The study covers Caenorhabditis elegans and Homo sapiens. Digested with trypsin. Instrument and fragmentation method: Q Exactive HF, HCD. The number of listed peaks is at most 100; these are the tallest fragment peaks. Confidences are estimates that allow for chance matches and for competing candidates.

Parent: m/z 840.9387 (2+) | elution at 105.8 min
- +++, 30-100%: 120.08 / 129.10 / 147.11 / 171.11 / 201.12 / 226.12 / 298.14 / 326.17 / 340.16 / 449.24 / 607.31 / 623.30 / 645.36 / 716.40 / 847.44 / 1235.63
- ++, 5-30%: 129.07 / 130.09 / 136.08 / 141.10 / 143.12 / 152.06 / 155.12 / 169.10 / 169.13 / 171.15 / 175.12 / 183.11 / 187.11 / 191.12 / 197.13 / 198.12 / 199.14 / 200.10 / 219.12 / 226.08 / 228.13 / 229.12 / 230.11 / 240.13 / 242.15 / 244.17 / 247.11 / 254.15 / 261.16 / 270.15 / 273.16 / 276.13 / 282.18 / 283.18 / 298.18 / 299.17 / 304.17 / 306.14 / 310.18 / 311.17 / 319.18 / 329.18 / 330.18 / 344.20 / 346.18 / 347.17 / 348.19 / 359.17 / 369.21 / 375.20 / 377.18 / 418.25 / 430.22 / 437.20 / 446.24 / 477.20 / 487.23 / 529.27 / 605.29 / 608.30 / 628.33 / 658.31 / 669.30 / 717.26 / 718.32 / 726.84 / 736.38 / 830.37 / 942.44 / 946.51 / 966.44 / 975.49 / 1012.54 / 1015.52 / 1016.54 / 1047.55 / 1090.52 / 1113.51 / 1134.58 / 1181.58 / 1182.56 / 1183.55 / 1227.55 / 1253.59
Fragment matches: 120.08 imm(F), 129.10 y1-H2O, 130.09 y1-NH3, 143.12 a2, 147.11 y1, 171.11 b2, 200.10 AAG internal, 242.15 b3, 261.16 y2, 276.13 AGF internal, 298.18 PVT internal, 299.17 b4, 306.14 GFT internal, 330.18 y3-H2O, 347.17 AAGF internal, 348.19 y3, 369.21 APVT internal, 377.18 AGFT internal, 418.25 a5, 437.20 FTST internal, 446.24 b5, 449.24 y4, 628.33 y6-NH3, 645.36 y6, 716.40 y7, 847.44 y8, 946.51 y9, 1047.55 y10, 1134.58 y11, 1235.63 y12
Best match: VAAGFTSTVMAPVTSNK, 0.99
Formula: C73H121N19O24S; Theoretical neutral mass: 1679.8553 Da; Share of listed intensity explained: 40%; Backbone bonds with an ion: 14 of 16; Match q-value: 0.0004; Protein's organism: Caenorhabditis elegans; Measured neutral mass: 1679.863 Da